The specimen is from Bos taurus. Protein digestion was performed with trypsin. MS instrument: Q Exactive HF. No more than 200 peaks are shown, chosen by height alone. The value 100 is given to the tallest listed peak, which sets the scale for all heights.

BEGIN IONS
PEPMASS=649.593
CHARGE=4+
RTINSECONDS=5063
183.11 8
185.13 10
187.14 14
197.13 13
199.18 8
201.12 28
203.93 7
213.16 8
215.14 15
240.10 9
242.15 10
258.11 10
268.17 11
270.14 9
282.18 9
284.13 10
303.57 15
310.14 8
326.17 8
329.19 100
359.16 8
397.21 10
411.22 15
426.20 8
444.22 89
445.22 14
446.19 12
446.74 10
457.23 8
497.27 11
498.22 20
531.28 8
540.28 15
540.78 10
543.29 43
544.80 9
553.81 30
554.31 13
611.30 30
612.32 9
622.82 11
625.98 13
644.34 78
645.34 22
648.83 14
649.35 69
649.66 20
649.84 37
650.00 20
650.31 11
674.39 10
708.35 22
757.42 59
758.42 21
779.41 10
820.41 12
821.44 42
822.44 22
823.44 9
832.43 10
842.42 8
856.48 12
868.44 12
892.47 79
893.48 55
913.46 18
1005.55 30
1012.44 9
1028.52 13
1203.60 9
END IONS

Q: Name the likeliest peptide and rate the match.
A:
* IPADVDPLAITSSLSSDGVLTVN[+0.9840]GPR	98%

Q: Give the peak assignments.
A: 183.11 [int. SL-H2O]; 185.13 [int. LA]; 187.14 [int. IT-CO]; 197.13 [int. IT-H2O]; 201.12 [int. SL]; 213.16 [int. VL]; 215.14 [int. IT]; 282.18 [b3]; 284.13 [int. PAD]; 326.17 [int. DPL]; 329.19 [y3]; 397.21 [b4]; 444.22 [y4]; 445.22 [y4 iso1]; 498.22 [int. PADVD]; 543.29 [y5]; 611.30 [b6]; 644.34 [y6]; 645.34 [y6 iso1]; 708.35 [b7]; 757.42 [y7]; 758.42 [y7 iso1]; 821.44 [b8]; 822.44 [b8 iso1]; 823.44 [b8 iso2]; 856.48 [y8]; 892.47 [b9]; 893.48 [b9 iso1]; 1005.55 [b10]; 1028.52 [y10]

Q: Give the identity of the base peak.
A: Peak m/z 329.19 -> y3: the last 3 residues (GPR), charge 1+.